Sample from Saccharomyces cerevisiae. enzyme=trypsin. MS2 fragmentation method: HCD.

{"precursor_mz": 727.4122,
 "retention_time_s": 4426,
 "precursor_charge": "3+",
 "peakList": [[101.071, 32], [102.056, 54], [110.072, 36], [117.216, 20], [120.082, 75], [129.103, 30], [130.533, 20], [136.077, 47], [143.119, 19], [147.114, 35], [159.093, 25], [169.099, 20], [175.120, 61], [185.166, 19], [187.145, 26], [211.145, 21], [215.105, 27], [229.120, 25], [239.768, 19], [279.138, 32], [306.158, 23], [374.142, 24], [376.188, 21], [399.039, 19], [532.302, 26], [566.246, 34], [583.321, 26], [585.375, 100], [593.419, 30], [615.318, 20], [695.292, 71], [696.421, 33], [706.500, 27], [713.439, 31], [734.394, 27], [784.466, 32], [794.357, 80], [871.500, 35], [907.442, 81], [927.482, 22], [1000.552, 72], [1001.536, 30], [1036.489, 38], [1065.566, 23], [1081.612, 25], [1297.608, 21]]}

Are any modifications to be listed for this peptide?
No reportable modification.

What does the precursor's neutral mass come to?
2179.215 Da, i.e. (m/z − 1.00728) × 3.

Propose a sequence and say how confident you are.
1) LPPQFIGLNTVESAQPSILR [0.99]

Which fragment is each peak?
m/z 585.375: y5
m/z 120.082: imm(F)
m/z 1000.552: y9
m/z 175.120: y1
m/z 102.056: imm(E)
m/z 871.500: y8
m/z 696.421: b6
m/z 784.466: y7
m/z 101.071: imm(Q)
m/z 713.439: y6
m/z 734.394: y14-17(2+)
m/z 583.321: b5
m/z 1081.612: b10
m/z 211.145: b2

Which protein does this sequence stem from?
Acetyl-CoA carboxylase, mitochondrial (HFA1, P32874), residues 104 to 123.

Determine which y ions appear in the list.
y1, y5, y6, y7, y8 and y9.

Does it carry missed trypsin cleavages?
It has none.

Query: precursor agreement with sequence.
Compared with the calculated m/z (727.4073), the error amounts to +6.7 ppm.